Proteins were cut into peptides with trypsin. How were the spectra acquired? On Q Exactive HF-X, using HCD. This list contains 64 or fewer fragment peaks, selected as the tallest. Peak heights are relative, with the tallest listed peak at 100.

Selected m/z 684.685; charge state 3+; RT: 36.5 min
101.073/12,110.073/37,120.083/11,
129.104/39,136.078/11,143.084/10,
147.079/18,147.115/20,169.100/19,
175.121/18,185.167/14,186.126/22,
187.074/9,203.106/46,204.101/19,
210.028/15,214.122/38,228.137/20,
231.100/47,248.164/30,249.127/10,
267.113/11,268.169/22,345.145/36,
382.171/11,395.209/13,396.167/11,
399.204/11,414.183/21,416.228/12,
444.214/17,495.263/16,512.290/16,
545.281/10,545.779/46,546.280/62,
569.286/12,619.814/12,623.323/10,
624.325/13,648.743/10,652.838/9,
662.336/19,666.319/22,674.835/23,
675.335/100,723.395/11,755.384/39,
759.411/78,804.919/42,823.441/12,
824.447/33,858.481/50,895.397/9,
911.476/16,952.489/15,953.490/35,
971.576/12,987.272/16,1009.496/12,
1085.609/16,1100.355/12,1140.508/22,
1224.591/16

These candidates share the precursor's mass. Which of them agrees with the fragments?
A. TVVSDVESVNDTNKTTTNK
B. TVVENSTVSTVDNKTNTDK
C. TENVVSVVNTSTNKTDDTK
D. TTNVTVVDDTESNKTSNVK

Candidate C: TENVVSVVNTSTNKTDDTK. Series b and y, matched ions: 1 for A, 2 for B, 11 for C and 2 for D.

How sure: 0.99
What each peak is:
129.104: y1-H2O
147.115: y1
203.106: a2
231.100: b2
248.164: y2
345.145: b3
444.214: b4
662.336: y12++
755.384: y14++
804.919: y15++
911.476: y17++
1009.496: y9
1224.591: y11